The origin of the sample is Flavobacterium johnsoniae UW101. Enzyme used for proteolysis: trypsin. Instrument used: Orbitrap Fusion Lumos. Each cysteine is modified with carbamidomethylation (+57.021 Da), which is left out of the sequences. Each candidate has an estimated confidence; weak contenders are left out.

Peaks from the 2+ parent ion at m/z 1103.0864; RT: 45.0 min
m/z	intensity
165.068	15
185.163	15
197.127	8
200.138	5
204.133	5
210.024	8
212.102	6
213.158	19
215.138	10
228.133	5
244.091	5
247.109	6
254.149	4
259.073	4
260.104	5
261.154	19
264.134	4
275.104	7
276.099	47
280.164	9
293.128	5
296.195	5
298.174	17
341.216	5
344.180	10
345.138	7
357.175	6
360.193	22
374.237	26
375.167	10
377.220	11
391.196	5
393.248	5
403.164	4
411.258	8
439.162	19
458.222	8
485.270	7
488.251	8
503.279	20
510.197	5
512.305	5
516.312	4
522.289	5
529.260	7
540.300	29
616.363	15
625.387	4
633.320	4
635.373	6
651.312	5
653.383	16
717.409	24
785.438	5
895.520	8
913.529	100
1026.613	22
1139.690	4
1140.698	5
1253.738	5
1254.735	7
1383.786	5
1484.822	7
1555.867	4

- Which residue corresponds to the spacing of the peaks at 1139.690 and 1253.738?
  The peaks are 114.048 apart, matching asparagine (N) with residue mass 114.043.

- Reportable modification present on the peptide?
  Yes, the peptide has oxidation on M3.

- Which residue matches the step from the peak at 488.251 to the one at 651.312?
  Peak-to-peak difference 163.061; matches tyrosine (Y), residue mass 163.063.

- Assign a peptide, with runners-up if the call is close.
  LVM(+15.99)QYATENIIPVTLELGGK
How sure: near certain, 99%

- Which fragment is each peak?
  a2 at 185.16 | int(PV) at 197.13 | int(NI-CO) at 200.14 | y2 at 204.13 | b2 at 213.16 | int(TL) at 215.14 | int(NI) at 228.13 | int(EN) at 244.09 | int(VM(+15.99)) at 247.11 | y3 at 261.15 | int(M(+15.99)Q) at 276.10 | int(PVT-H2O) at 280.16 | b3-CH4SO at 296.20 | int(PVT) at 298.17 | int(NII) at 341.22 | int(TLE) at 344.18 | int(TEN) at 345.14 | int(ENI) at 357.18 | b3 at 360.19 | y4 at 374.24 | int(VM(+15.99)Q) at 375.17 | int(IPVT) at 411.26 | int(M(+15.99)QY) at 439.16 | int(TENI) at 458.22 | y5-H2O at 485.27 | b4 at 488.25 | y5 at 503.28 | int(M(+15.99)QYA) at 510.20 | int(PVTLE) at 540.30 | y6 at 616.36 | b5 at 651.31 | int(PVTLEL) at 653.38 | y7 at 717.41 | y9-H2O at 895.52 | y9 at 913.53 | y10 at 1026.61 | y11 at 1139.69 | y11 isotope at 1140.70 | y12 at 1253.74 | y12 isotope at 1254.74

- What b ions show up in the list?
  b2, b3, b4 and b5.

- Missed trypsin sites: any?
  Missed sites: 0.

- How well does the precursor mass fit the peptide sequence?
  -8.2 ppm, based on a calculated m/z of 1103.0954.

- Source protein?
  Aldehyde dehydrogenase (Fjoh_2967, A5FFM7), residues 242 to 261.